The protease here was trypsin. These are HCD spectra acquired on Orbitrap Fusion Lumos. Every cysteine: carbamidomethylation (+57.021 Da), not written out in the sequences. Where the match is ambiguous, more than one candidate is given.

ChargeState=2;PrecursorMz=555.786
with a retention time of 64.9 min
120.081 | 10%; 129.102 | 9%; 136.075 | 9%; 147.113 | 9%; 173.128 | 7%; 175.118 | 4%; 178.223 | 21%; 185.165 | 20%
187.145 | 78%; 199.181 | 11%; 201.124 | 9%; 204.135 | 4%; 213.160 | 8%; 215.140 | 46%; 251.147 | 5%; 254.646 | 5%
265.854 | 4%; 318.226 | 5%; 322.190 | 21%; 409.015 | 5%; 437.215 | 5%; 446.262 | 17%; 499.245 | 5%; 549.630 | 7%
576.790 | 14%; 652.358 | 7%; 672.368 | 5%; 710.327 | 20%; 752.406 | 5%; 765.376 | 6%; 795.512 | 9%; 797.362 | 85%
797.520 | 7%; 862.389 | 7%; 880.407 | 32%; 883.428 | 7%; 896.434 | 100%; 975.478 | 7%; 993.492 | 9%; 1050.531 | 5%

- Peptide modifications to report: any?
  No reportable modification.

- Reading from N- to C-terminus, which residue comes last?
  Arginine, i.e. R.

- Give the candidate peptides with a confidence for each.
  TLVSCIDFR (prob. 0.99)

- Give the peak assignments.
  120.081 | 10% [imm. F]; 129.102 | 9% [unassigned]; 136.075 | 9% [unassigned]; 147.113 | 9% [unassigned]; 173.128 | 7% [unassigned]; 175.118 | 4% [y1]; 178.223 | 21% [unassigned]; 185.165 | 20% [internal-LV-CO]
187.145 | 78% [a2]; 199.181 | 11% [unassigned]; 201.124 | 9% [unassigned]; 204.135 | 4% [unassigned]; 213.160 | 8% [internal-LV]; 215.140 | 46% [b2]; 251.147 | 5% [unassigned]; 254.646 | 5% [unassigned]
265.854 | 4% [unassigned]; 318.226 | 5% [unassigned]; 322.190 | 21% [y2]; 409.015 | 5% [unassigned]; 437.215 | 5% [y3]; 446.262 | 17% [unassigned]; 499.245 | 5% [unassigned]; 549.630 | 7% [unassigned]
576.790 | 14% [unassigned]; 652.358 | 7% [unassigned]; 672.368 | 5% [unassigned]; 710.327 | 20% [y5]; 752.406 | 5% [unassigned]; 765.376 | 6% [unassigned]; 795.512 | 9% [unassigned]; 797.362 | 85% [y6]
797.520 | 7% [unassigned]; 862.389 | 7% [unassigned]; 880.407 | 32% [unassigned]; 883.428 | 7% [unassigned]; 896.434 | 100% [y7]; 975.478 | 7% [unassigned]; 993.492 | 9% [unassigned]; 1050.531 | 5% [unassigned]

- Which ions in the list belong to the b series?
  b2.

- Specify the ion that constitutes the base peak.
  Peak at m/z 896.434, assigned y7: the last 7 residues (VSCIDFR), charge 1+.